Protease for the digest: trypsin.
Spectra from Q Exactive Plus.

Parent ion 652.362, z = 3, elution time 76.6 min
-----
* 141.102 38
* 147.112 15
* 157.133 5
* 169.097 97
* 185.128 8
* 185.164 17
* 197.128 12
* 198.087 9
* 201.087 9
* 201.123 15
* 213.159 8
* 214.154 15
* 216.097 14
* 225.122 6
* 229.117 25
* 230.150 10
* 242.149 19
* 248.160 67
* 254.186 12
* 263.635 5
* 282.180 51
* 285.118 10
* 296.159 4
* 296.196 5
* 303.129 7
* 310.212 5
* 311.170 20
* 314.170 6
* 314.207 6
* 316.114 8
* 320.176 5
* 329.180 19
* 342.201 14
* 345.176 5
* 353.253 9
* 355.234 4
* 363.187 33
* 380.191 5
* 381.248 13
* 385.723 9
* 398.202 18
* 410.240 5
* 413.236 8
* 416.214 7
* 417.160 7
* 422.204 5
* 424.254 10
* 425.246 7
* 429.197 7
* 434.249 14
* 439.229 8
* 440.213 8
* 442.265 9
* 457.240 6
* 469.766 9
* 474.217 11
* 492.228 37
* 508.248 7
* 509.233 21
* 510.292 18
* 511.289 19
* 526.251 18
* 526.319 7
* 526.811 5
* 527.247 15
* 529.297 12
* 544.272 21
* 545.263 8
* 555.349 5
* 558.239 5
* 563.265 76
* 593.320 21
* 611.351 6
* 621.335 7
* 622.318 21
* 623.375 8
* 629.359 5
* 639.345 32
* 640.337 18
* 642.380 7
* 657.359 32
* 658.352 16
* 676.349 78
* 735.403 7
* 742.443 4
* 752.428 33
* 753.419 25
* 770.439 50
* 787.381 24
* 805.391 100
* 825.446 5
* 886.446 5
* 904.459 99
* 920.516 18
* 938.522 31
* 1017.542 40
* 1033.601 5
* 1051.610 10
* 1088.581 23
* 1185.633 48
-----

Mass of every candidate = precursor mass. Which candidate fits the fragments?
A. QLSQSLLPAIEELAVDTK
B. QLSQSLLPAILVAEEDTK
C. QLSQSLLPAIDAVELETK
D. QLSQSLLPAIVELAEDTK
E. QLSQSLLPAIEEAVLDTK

D
Compare the matched b and y ions: 16 for A, 17 for B, 15 for C, 20 for D and 16 for E.

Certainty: 0.99
Matched peaks: 805.391 is y7; 904.459 is y8; 169.097 is PA internal; 676.349 is y6; 563.265 is y5; 248.160 is y2; 282.180 is LPA internal; 770.439 is b7; 1185.633 is y11; 1017.542 is y9; 141.102 is PA-CO internal; 492.228 is y4; 363.187 is y3; 752.428 is b7-H2O; 657.359 is b6; 639.345 is b6-H2O; 938.522 is b9; 229.117 is VE internal; 787.381 is y7-H2O; 1088.581 is y10; 593.320 is y11^2; 544.272 is b5; 311.170 is b3-H2O; 329.180 is b3; 242.149 is b2; 510.292 is PAIVE internal; 920.516 is b9-H2O; 185.164 is IV-CO internal; 527.247 is b5-NH3; 201.123 is LS internal; 214.154 is a2; 147.112 is y1; 342.201 is IVE internal; 216.097 is SQ internal; 381.248 is PAIV internal; 474.217 is y4-H2O; 285.118 is SQS-H2O internal; 1051.610 is b10; 230.150 is y2-H2O; 198.087 is SQ-H2O internal; 442.265 is QSLL internal; 201.087 is AE internal; 185.128 is AI internal; 316.114 is AED internal; 439.229 is b4-H2O; 440.213 is b4-NH3; 413.236 is AIVE internal; 213.159 is IV internal; 623.375 is PAIVEL internal; 417.160 is AEDT internal; 416.214 is LSQS internal; 303.129 is SQS internal; 429.197 is LAED internal; 457.240 is b4; 314.170 is ELA internal; 314.207 is SLL internal; 225.122 is b2-NH3; 886.446 is y8-H2O; 1033.601 is b10-H2O; 629.359 is a6; 345.176 is y3-H2O; 157.133 is AI-CO internal; 296.196 is SLL-H2O internal; 742.443 is a7; 296.159 is ELA-H2O internal